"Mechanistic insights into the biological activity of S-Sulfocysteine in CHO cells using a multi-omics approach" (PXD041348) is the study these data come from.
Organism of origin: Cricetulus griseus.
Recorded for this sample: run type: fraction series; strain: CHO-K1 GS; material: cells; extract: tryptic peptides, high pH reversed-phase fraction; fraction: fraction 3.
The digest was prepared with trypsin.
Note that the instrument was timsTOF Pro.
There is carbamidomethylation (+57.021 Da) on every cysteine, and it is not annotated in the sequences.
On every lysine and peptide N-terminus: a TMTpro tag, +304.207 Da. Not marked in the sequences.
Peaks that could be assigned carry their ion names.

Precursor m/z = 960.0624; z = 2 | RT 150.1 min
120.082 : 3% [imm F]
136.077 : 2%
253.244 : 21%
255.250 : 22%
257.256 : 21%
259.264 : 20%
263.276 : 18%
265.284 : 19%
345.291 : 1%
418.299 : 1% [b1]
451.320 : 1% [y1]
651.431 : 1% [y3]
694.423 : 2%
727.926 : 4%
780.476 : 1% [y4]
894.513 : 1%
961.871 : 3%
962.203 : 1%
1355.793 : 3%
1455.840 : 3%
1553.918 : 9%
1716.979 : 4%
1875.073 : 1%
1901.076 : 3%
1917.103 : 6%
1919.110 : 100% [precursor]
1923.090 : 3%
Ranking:
1) LFQGFELETVK (confidence 90%)
Modified residues: only the fixed ones | Chemical formula: C78[13C]14H145N15[15N]4O24 | Theoretical neutral mass: 1918.1061 Da | Matched intensity: 39% | Backbone bonds with an ion: 4 of 10 | Taxon: Cricetulus griseus | Observed mass: 1918.110 Da